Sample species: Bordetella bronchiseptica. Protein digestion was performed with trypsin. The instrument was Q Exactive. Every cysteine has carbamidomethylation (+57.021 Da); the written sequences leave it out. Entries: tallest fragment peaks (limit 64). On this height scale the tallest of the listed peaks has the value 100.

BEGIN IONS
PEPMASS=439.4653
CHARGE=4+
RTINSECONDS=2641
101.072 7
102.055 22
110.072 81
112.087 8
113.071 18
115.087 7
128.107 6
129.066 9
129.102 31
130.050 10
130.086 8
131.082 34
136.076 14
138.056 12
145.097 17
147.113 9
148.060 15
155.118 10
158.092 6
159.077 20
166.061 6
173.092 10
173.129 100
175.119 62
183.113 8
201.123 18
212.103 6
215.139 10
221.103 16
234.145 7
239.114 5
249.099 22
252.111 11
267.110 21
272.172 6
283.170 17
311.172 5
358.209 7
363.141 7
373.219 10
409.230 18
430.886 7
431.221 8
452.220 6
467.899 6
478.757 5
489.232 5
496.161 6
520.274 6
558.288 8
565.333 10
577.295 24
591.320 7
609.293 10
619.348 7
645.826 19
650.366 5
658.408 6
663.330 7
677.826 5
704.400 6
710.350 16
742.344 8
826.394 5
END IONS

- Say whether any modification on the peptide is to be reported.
  Yes, as follows: oxidation on M7.

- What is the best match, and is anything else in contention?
  ASIEHNM(ox)LYDRPHR
Match probability: 99%

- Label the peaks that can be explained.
  110.072 (imm(H)) | 175.119 (y1) | 131.082 (a2) | 577.295 (y9-CH4SO++) | 102.055 (imm(E)) | 159.077 (b2) | 645.826 (y10-CH4SO++) | 409.230 (y3) | 283.170 (y4++) | 710.350 (y11-CH4SO++) | 136.076 (imm(Y)) | 565.333 (y4) | 609.293 (y9++) | 742.344 (y11++) | 112.087 (imm(R-NH3)) | 663.330 (y5-NH3) | 452.220 (y10+++) | 158.092 (y1-NH3) | 826.394 (y6-NH3) | 478.757 (y7++) | 677.826 (y10++)

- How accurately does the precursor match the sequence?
  The deviation from the calculated m/z of 439.4652 is +0.1 ppm.